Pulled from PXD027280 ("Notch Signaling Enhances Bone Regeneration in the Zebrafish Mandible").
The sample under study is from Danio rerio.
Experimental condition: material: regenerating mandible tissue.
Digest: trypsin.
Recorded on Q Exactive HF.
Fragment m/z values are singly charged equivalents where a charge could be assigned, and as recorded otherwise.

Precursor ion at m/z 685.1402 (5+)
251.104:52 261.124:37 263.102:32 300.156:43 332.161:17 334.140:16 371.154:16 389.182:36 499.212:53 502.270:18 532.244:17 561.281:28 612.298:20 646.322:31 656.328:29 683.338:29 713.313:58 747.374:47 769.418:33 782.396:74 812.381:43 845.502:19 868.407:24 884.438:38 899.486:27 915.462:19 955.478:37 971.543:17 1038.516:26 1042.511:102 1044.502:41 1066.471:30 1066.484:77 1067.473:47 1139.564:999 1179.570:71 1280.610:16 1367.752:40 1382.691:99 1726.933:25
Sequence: SYIEGYVPSQADIAVFDALSGVPSADLC[Carbamidomethyl]HALR
Confidence: 90%
Calculated monoisotopic mass: 3420.6660 Da
Mass error: -0.4 ppm
Backbone bonds with an ion: 11 of 31
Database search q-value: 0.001
Organism: Danio rerio
Observed mass: 3420.665 Da
Fragment ions:
b2+ 251.104
internal-FD 263.102
internal-IEG 300.156
internal-FDA 334.140
internal-PSAD 371.154
internal-PSQAD 499.212
b5-H2O+ 532.244
y16+++ 561.281
internal-PSQADI 612.298
y5+ 656.328
y13-NH3++ 683.338
b6+ 713.313
y6+ 769.418
b7+ 812.381
y7+ 884.438
y8+ 955.478
y9+ 1042.511
y10+ 1139.564
y13+ 1382.691